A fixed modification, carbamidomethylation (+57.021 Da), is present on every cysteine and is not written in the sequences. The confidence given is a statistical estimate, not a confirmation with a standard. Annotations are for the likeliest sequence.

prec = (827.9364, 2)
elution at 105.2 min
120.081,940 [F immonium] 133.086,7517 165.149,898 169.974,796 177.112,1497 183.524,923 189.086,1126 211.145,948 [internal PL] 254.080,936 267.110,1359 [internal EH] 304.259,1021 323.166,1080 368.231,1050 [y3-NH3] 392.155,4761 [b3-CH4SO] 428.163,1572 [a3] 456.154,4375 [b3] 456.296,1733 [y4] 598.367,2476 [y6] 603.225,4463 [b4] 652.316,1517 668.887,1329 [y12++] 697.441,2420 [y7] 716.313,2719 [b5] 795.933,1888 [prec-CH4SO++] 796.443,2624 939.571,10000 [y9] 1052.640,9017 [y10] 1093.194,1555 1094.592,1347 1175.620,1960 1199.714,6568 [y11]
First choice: [+42.0106]-M[+15.9949]EHFLLEVAAAPLR
Posterior probability: 99%
PTMs: acetylation on the N-terminus and oxidation on M1
Formula: C75H119N19O21S
Calculated monoisotopic mass: 1653.8549 Da
Mass error: +2.0 ppm
Intensity explained: 70%
Organism: Homo sapiens
Order not shown by the fragments: M1-E2, L6-E7, A11-R14

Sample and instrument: Sample from Homo sapiens. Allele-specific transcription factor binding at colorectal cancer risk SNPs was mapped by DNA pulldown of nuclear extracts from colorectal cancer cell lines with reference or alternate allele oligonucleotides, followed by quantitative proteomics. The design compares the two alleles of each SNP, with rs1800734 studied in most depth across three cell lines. Cleaved with trypsin. Peptides were fragmented with HCD.